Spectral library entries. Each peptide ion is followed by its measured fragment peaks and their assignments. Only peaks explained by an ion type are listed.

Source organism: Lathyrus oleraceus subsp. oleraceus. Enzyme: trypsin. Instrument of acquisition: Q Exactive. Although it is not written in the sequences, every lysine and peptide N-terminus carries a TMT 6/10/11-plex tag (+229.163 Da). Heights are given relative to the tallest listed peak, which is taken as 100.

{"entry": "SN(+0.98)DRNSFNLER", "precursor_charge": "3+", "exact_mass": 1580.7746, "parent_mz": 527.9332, "ions": [[1265.589, 11, "y10"], [1165.543, 65, "b8"], [1150.559, 67, "y9"], [1137.550, 20, "a8"], [1051.501, 13, "b7"], [1035.535, 34, "y8"], [1023.506, 12, "a7"], [1018.505, 15, "y8-NH3"], [886.423, 6, "b6-H2O"], [879.433, 28, "y7"], [861.424, 6, "y7-H2O"], [800.375, 5, "b5-NH3"], [765.389, 18, "y6"], [686.329, 6, "b4-NH3"], [678.358, 20, "y5"], [547.256, 31, "b3"], [531.290, 30, "y4"], [514.261, 19, "y4-NH3"], [452.721, 15, "b6(2+)"], [432.229, 76, "b2"], [417.245, 14, "y3"], [414.218, 5, "b2-H2O"], [400.218, 5, "y3-NH3"], [352.183, 6, "b4(2+)"], [349.150, 5, "internal-NSF"], [317.202, 18, "b1"], [304.162, 9, "y2"], [289.207, 6, "a1"], [287.135, 9, "y2-NH3"], [262.119, 6, "internal-FN"], [243.134, 6, "internal-LE"], [230.170, 48, "cleaved tag"], [175.119, 100, "y1"], [158.092, 18, "y1-NH3"], [120.081, 35, "imm F"], [112.087, 19, "imm R-NH3"]]}
Certainty: 0.99